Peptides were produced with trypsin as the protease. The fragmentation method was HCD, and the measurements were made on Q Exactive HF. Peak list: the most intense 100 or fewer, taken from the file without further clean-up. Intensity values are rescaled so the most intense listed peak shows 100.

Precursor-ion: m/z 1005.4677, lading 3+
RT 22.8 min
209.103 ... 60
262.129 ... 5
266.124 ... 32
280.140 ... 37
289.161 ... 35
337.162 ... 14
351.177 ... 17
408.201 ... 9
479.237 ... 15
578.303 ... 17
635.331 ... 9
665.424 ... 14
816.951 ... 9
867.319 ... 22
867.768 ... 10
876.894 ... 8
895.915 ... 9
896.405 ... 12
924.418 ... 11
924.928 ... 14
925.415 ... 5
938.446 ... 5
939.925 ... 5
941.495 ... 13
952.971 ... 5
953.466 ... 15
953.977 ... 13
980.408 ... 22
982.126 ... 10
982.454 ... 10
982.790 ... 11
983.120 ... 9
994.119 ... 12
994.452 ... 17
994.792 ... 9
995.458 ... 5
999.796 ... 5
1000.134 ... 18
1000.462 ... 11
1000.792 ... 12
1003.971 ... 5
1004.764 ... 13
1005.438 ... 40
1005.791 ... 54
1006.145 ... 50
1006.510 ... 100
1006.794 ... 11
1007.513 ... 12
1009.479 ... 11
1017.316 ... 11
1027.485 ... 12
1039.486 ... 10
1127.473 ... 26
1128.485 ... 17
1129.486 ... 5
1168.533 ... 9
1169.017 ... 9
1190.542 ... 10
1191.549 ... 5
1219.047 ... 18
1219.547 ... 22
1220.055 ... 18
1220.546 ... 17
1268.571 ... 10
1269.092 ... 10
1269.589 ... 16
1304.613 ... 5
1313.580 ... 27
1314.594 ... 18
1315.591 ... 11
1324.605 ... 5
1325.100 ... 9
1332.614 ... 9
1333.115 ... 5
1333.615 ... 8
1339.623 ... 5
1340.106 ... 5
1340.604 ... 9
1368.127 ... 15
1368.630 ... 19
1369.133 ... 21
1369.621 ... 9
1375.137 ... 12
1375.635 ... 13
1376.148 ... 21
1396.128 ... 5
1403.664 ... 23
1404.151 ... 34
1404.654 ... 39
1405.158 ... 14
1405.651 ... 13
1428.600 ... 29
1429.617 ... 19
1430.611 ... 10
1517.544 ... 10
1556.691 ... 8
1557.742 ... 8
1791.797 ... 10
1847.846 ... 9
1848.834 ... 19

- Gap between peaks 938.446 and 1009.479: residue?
  A gap of 71.033 fits alanine (A), residue mass 71.037.

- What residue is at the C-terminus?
  The residue is arginine (R).

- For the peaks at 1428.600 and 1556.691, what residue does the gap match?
  The gap comes to 128.091. The residue that fits is lysine (K), residue mass 128.095.

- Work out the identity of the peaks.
  289.161 y2 +NR; 867.319 y7; 980.408 y8 +L; 1127.473 y9 +F; 1313.580 y11 +SV; 1428.600 y12 +D; 1556.691 y13 +K; 1847.846 y15 +PH(+57.02); 924.418 y15++; 1168.533 y20++; 1219.047 y21++ +T; 1268.571 y22++ +V; 1332.614 y23++ +Q; 1368.127 y24++ +A; 1403.664 y25++ +A; 209.103 b2 +AH; 280.140 b3 +A; 351.177 b4 +A; 479.237 b5 +Q; 578.303 b6 +V; 938.446 b9 +TC(+57.02)V; 1009.479 b10 +A; 262.129 b3-H2O; 999.796 parent-NH3+++; 408.201 int. HAAQ; 1000.134 parent-NH3+++ iso1; 1000.462 parent-NH3+++ iso2; 1000.792 parent-NH3+++ iso3; 1128.485 y9 iso1; 1129.486 y9 iso2; 1219.547 y21++ iso1; 1220.055 y21++ iso2; 1314.594 y11 iso1; 1315.591 y11 iso2; 1333.115 y23++ iso1; 1333.615 y23++ iso2; 1368.630 y24++ iso1; 1369.133 y24++ iso2; 1848.834 y15 iso1

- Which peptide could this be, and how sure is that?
  AHAAQVTC(+57.02)VAASPH(+57.02)KDSVFLSC(+57.02)SEDNR
Confidence in the match: probable
Lower-ranked matches: AHAAQVTC(+57.02)VAASPHK(+57.02)DSVFLSC(+57.02)SEDNR (unlikely)
The fragments leave the site open.

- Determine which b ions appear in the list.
  b2, b3, b4, b5, b6, b9 and b10.

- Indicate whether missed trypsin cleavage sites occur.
  1 in total, after K15.

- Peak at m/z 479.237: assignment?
  The ion at m/z 479.237 is b5, corresponding to the first 5 residues (AHAAQ), charge 1+.

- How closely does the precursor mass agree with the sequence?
  The error is +1.4 ppm relative to the theoretical m/z of 1005.4663.